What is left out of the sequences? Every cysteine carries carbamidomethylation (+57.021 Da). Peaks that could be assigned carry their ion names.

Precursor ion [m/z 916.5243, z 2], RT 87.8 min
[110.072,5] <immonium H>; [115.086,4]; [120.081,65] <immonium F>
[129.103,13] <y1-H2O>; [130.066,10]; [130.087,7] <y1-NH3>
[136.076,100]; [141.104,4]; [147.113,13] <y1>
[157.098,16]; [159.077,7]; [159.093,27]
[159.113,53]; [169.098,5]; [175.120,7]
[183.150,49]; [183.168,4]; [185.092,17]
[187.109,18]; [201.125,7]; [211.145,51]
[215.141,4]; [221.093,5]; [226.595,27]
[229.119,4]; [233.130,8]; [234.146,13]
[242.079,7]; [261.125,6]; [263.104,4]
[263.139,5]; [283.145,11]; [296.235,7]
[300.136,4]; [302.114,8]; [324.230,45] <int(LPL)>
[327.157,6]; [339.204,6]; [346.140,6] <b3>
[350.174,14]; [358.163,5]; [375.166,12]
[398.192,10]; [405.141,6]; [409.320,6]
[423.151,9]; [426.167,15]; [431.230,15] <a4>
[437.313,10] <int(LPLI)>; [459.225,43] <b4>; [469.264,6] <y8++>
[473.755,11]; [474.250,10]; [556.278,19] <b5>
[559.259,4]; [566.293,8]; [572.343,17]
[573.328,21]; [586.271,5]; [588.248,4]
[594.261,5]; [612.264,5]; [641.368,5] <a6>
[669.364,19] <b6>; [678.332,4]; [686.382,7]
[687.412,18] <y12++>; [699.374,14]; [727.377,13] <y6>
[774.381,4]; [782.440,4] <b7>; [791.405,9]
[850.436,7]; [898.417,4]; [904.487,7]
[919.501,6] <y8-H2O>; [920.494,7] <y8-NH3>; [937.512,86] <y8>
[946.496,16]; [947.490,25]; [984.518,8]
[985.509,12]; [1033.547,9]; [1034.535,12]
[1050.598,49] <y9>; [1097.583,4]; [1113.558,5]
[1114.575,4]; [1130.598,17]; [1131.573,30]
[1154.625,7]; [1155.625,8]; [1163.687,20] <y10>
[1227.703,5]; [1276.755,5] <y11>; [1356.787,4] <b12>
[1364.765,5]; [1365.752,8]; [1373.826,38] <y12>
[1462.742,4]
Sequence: [-17.0265]-QSFLPLILPINHDTLK
Probability correct: 99%
Other possibilities: -
Molecular formula: C87H138N20O23
Bond coverage: 9 of 15
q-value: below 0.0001
Residues whose order the peaks leave open: Q1-F3, P9-I10, N11-H12, D13-L15
Probably mixed in: SVYFDLEDLGNTTGQWDVYGSDAPSPYNPLQSK, 4+, precursor 916.68. Ions: b2 187.109, y2 234.146, b3 350.174, y5 572.343, b5 612.264, y6 686.382, y8 946.496

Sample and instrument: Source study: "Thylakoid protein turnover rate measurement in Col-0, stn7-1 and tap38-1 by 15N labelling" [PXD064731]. The sample derives from Arabidopsis thaliana. Recorded for this sample: strain: Col-0; genotype: wild type; treatment: 15N metabolic labelling. Proteins were subjected to digestion with trypsin. Mass spectrometer Orbitrap Exploris 240, fragmentation HCD.